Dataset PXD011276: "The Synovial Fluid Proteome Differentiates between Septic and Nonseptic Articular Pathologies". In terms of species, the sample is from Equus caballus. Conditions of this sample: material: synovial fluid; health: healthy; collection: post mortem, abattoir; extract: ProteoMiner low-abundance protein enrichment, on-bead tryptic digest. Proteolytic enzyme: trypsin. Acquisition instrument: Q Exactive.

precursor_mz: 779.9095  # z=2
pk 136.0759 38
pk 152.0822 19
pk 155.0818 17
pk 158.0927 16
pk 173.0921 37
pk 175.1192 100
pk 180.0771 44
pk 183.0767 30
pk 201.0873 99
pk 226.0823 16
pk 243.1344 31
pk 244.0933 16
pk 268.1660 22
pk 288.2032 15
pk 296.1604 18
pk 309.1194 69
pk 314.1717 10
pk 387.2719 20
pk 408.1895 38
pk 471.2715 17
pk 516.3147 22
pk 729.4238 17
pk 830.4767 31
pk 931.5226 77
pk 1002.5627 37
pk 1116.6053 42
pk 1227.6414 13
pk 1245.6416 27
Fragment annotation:
ion	m/z
y1	175.1192
y2	288.2032
y3	387.2719
y4	516.3147
y6	729.4238
y7	830.4767
y8	931.5226
y9	1002.5627
y10	1116.6053
y11	1245.6416
b2	201.0873
b3	314.1717
y1-NH3	158.0927
y11-H2O	1227.6414
b2-H2O	183.0767
b3-H2O	296.1604
a2	173.0921
internal EN-H2O	226.0823
internal IE	243.1344
internal EN	244.0933
Matches: {"EAIENATTNVEVLR": 0.99}
PTMs: none
Theoretical neutral mass: 1557.7999 Da
Share of listed intensity explained: 72%
Bond coverage: 11 of 13
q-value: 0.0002
Order not fixed by the main ion series: E1-A2, N9-V10